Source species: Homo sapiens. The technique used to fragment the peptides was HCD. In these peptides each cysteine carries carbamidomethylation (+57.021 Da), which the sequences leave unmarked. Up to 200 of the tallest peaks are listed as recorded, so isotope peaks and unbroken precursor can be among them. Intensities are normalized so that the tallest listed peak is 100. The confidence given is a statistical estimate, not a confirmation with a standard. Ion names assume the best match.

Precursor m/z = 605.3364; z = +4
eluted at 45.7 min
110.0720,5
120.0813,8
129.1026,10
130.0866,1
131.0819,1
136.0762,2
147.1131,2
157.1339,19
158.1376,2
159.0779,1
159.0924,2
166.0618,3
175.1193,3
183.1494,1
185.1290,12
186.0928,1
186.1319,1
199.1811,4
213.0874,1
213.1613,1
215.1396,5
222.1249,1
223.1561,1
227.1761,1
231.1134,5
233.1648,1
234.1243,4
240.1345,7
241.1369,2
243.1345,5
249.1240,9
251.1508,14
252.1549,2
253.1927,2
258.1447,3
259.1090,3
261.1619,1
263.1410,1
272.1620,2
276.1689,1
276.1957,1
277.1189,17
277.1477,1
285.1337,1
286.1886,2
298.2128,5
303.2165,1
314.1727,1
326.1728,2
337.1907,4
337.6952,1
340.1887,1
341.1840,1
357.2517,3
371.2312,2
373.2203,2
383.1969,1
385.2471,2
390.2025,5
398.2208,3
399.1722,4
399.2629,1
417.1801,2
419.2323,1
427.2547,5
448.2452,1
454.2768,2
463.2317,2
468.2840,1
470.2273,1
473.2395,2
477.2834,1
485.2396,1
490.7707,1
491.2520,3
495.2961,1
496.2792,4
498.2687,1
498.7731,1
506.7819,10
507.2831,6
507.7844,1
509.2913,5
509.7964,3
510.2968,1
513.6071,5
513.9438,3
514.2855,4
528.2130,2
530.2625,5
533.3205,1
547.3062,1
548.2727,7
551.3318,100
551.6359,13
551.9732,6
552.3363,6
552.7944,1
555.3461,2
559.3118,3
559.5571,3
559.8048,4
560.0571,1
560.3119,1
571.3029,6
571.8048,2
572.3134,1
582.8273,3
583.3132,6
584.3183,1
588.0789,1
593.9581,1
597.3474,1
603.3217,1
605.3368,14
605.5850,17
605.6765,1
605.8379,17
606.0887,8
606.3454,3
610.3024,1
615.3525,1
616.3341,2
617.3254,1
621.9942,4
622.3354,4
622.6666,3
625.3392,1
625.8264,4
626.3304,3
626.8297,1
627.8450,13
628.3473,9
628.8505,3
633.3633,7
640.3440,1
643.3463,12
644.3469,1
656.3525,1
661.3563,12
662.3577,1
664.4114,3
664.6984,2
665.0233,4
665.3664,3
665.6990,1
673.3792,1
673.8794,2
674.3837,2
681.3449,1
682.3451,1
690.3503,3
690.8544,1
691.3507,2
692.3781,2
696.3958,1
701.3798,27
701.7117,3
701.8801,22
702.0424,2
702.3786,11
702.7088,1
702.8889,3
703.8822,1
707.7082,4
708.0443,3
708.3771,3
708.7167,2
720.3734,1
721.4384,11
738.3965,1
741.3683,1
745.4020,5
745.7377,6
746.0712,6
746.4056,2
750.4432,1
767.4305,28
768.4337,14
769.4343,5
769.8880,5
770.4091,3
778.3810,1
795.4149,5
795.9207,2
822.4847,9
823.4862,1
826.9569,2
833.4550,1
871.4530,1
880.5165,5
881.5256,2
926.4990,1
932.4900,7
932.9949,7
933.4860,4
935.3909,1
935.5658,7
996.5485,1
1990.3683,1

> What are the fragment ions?
110.07,Imm-H
120.08,Imm-F
157.13,a2
158.14,a2 iso1
175.12,y1
185.13,b2
186.13,b2 iso1
276.17,y2
298.21,b3
326.17,internal-PDI
337.19,y6++
337.70,y6++ iso1
340.19,internal-LEP
341.18,internal-KPD
371.23,internal-IEK
373.22,y3
390.20,internal-FLE
398.22,internal-IHF
399.26,a4
427.25,b4
463.23,internal-PDIH
468.28,internal-IEKP
470.23,internal-EKPD
498.27,y9-NH3++
506.78,y9++
507.28,y9++ iso1
507.78,y9++ iso2
509.29,b9++
509.80,b9++ iso1
510.30,b9++ iso2
513.61,y13+++
513.94,y13+++ iso1
555.35,b5
571.30,y10++
571.80,y10++ iso1
582.83,b10++
605.34,precursor++++
605.59,precursor++++ iso1
605.84,precursor++++ iso2
606.09,precursor++++ iso3
610.30,internal-PDIHF
621.99,y16+++
627.85,y11++
628.35,y11++ iso1
628.85,y11++ iso2
640.34,internal-PLESGR
656.35,y6-NH3
664.70,y17+++
673.38,y6
692.38,y12-H2O++
701.38,y12++
701.88,y12++ iso1
702.38,y12++ iso2
703.88,b12++
707.71,y18+++
708.04,y18+++ iso1
708.38,y18+++ iso2
708.72,y18+++ iso3
745.40,y19+++
745.74,y19+++ iso1
746.07,y19+++ iso2
746.41,y19+++ iso3
767.43,b7
768.43,b7 iso1
769.43,b7 iso2
880.52,b8
881.53,b8 iso1
932.49,y16++
932.99,y16++ iso1

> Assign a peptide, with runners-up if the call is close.
ALIEKPDIHFLEPLESGRPTR (0.99)

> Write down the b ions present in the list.
b2, b3, b4, b5, b7, b8, b9, b10 and b12.

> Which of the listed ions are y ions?
y1, y2, y3, y6, y9, y10, y11, y12, y13, y16, y17, y18 and y19.